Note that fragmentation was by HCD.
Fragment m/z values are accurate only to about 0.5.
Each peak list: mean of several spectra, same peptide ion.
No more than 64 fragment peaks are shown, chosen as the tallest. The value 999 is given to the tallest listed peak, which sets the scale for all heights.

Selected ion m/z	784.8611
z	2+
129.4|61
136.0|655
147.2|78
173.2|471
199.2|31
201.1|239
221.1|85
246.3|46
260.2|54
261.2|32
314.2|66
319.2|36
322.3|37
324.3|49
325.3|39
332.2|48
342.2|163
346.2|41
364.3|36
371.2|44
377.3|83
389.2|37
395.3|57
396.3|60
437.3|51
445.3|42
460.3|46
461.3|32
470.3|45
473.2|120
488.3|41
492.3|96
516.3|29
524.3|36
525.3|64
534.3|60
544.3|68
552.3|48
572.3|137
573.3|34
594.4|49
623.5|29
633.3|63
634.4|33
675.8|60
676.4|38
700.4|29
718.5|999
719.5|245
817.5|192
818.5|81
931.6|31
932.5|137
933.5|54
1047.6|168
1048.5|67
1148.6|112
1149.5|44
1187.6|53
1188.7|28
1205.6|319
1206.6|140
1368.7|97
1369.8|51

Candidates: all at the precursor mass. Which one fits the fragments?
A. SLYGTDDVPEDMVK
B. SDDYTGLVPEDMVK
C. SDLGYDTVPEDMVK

Candidate A: SLYGTDDVPEDMVK.

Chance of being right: 99%
Annotated peaks: 147.2 -> y1; 246.3 -> y2; 377.3 -> y3; 492.3 -> y4; 718.5 -> y6; 817.5 -> y7; 932.5 -> y8; 1047.6 -> y9; 524.3 -> y9++; 1148.6 -> y10; 1205.6 -> y11; 1368.7 -> y12; 201.1 -> b2; 364.3 -> b3; 700.4 -> y6-H2O; 1187.6 -> y11-H2O; 346.2 -> b3-H2O; 173.2 -> a2; 136.0 -> immonium Y; 719.5 -> y6 isotope; 818.5 -> y7 isotope; 933.5 -> y8 isotope; 1048.5 -> y9 isotope; 1149.5 -> y10 isotope; 1206.6 -> y11 isotope; 1369.8 -> y12 isotope